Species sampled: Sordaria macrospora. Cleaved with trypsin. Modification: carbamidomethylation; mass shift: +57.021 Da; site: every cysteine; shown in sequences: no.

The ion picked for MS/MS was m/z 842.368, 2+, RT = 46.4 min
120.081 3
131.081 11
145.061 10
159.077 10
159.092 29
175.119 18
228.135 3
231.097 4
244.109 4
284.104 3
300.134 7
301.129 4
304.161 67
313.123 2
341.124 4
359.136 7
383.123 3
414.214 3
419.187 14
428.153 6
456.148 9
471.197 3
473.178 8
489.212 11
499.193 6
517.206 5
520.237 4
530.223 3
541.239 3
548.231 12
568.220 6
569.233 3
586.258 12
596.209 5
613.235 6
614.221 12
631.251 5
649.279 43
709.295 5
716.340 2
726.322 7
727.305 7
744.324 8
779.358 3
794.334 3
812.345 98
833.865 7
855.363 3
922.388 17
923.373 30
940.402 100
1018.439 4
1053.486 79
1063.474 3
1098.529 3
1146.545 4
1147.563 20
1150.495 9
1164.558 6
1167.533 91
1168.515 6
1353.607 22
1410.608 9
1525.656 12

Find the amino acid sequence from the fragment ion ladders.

The precursor is at m/z 842.368, its charge is 2+, and its neutral mass is 1682.721 Da.

In the y series, reading runs from the C-terminus and begins at water plus a proton (19.018):
y1 175.119: +156.101 = R
y2 304.161: +129.042 = E
y3 419.187: +115.026 = D
y4 548.231: +129.044 = E
y5 649.279: +101.048 = T
y6 812.345: +163.066 = Y
y7 940.402: +128.057 = Q
y8 1053.486: +113.084 = L/I
y9 1167.533: +114.047 = N
y10 1353.607: +186.074 = W
y12 1525.656: +172.049 = a gap, perhaps D + G
Delta mass, final y ion to intact peptide (MH+): 158.07 = a gap, perhaps A + S, or G + T

b ions read from the N-terminal end; the starting point is a proton (1.007):
b2 159.077: +158.070 = a gap, perhaps A + S, or G + T
b? 517.206: +358.129 = an unread stretch
b? 631.251: +114.045 = N
b? 744.324: +113.073 = L/I

That gives [158.070 Da][172.049 Da]WNLQYTEDER; these steps do not settle the rest. L is written for L/I.

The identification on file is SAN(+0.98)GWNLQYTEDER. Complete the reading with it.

158.070: SA, 158.069 by calculation
172.049: N(+0.98)G, 172.048 by calculation
Calculated mass 1682.717 Da; observed 1682.721 Da.

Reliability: 99%
Annotation: 131.081 = a2 | 159.077 = b2 | 159.092 = immonium W | 175.119 = y1 | 228.135 = internal NL | 231.097 = internal TE | 244.109 = internal GW | 301.129 = internal WN | 304.161 = y2 | 359.136 = internal N(+0.98)GW | 414.214 = internal WNL | 419.187 = y3 | 473.178 = internal N(+0.98)GWN | 489.212 = a5 | 499.193 = b5-H2O | 517.206 = b5 | 530.223 = y4-H2O | 548.231 = y4 | 613.235 = b6-H2O | 614.221 = b6-NH3 | 631.251 = b6 | 649.279 = y5 | 716.340 = a7 | 726.322 = b7-H2O | 727.305 = b7-NH3 | 744.324 = b7 | 794.334 = y6-H2O | 812.345 = y6 | 833.865 = parent-NH3++ | 855.363 = b8-NH3 | 922.388 = y7-H2O | 923.373 = y7-NH3 | 940.402 = y7 | 1018.439 = b9-NH3 | 1053.486 = y8 | 1150.495 = y9-NH3 | 1167.533 = y9 | 1353.607 = y10 | 1525.656 = y12